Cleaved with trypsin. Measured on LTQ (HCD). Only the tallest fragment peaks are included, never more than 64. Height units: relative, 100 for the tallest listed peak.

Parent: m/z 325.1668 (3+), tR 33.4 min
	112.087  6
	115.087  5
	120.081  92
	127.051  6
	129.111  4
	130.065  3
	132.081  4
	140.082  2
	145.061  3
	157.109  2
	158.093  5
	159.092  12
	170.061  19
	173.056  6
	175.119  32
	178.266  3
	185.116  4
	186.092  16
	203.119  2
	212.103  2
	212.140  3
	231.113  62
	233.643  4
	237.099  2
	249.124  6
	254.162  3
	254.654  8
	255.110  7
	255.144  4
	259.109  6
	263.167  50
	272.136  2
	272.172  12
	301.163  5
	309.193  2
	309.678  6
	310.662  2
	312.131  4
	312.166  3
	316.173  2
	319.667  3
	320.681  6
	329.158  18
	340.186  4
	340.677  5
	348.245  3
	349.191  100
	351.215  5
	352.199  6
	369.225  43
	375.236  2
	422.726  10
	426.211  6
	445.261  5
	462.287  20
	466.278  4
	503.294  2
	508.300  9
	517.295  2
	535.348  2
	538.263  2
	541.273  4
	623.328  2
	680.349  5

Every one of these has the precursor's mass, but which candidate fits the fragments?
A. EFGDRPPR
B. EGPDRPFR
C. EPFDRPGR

A.

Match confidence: almost certain, 99%
Annotation:
imm(R-NH3) 112.087
imm(F) 120.081
int GD-CO 145.061
y1-H2O 157.109
y1-NH3 158.093
int GD 173.056
y1 175.119
y3++ 185.116
a2 249.124
y2-H2O 254.162
y4-NH3++ 254.654
y2-NH3 255.144
b2-H2O 259.109
y4++ 263.167
int DR 272.136
y2 272.172
y5-NH3++ 312.166
y5++ 320.681
int GDR 329.158
y6-H2O++ 340.186
y6-NH3++ 340.677
y6++ 349.191
y3-H2O 351.215
y3-NH3 352.199
y3 369.225
y7++ 422.726
int GDRP 426.211
y4-NH3 508.300
y5-NH3 623.328
y6-NH3 680.349